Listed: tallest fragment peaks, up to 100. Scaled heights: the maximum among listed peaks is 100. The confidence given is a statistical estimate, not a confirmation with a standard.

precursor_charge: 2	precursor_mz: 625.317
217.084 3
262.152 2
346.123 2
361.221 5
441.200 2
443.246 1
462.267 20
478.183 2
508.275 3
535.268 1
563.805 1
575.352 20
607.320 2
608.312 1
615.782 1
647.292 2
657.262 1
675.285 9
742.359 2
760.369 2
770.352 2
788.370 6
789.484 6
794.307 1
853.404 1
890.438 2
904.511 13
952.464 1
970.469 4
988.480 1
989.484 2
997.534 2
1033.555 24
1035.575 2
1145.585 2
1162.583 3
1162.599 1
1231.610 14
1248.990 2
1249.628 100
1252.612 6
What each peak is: y2 +SR 262.15 | y3 +V 361.22 | y4 +T 462.27 | y5 +L 575.35 | y6 +K[hydroxyisobutyryl] 789.48 | y7 +D 904.51 | y8 +E 1033.56 | y9 +E 1162.60 | b2 +SE 217.08 | b3 +E 346.12 | b5 +DK[hydroxyisobutyryl] 675.29 | b6 +L 788.37 | b8 +TV 988.48 | y8-18^2+ 508.28 | b6-18 770.35 | b8-18 970.47 | a5 647.29 | a6 760.37 | prec 1249.63
ID: SEEDK[hydroxyisobutyryl]LTVSR
Estimated probability: 90%
Elemental formula: C51H88N14O22; Theoretical neutral mass: 1248.6198 Da; Intensity explained: 81%; Bond coverage: 8 of 9; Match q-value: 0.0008; Species: Mus musculus; Observed mass: 1248.619 Da; Termini: one end was not made by the enzyme

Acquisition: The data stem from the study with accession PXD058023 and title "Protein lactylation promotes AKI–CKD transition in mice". The sample derives from Mus musculus. The sample: material: kidney. Protease used: trypsin. Mass spectrometer used: timsTOF Pro. Processing: isotope clusters collapsed and converted to charge 1; other peaks left as measured.